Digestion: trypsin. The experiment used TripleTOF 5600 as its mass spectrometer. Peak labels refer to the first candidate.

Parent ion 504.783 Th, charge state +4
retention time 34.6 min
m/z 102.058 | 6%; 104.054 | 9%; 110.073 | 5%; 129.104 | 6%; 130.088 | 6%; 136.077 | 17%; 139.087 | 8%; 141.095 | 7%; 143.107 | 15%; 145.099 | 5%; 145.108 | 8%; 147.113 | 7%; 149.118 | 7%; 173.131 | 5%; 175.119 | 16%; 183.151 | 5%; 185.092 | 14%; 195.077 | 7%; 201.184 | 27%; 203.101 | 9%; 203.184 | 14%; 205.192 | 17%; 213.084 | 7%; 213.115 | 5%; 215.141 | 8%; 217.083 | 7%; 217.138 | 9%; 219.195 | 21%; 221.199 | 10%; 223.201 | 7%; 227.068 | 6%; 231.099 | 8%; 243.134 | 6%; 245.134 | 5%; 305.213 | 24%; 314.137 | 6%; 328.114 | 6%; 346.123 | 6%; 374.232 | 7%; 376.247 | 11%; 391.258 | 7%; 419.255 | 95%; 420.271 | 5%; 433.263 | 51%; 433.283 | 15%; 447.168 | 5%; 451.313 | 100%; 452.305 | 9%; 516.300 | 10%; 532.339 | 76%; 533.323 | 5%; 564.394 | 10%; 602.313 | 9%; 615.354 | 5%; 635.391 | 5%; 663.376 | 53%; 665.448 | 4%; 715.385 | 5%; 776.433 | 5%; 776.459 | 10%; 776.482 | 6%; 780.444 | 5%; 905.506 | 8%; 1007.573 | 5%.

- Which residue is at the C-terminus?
  Lysine, symbol K.

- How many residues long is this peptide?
  12 residues.

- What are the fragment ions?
  451.313 y_1 | 564.394 y_2 | 665.448 y_3 | 419.255 b_1 | 532.339 b_2 | 663.376 b_3 | 776.459 b_4 | 905.506 b_5 | 391.258 a_1 | 635.391 a_3 | 185.092 internal-TT-H2O | 203.101 internal-TT | 213.084 internal-ET-H2O | 217.083 internal-DT | 231.099 internal-ET | 243.134 internal-IE | 328.114 internal-TED-H2O | 346.123 internal-TED | 447.168 internal-TTED | 104.054 imm. M | 305.213 intact tag

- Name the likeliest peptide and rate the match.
  (+304.21)-NLMIETTEDTIK(+304.21) (very high, 99%)

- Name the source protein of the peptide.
  RNA-binding protein 47 (RBM47, A0ABI7YPA3), residues 289 to 300.

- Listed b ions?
  b1, b2, b3, b4 and b5.

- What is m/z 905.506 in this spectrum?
  The peak at m/z 905.506 is b_5: the first 5 residues (NLMIE), charge 1+.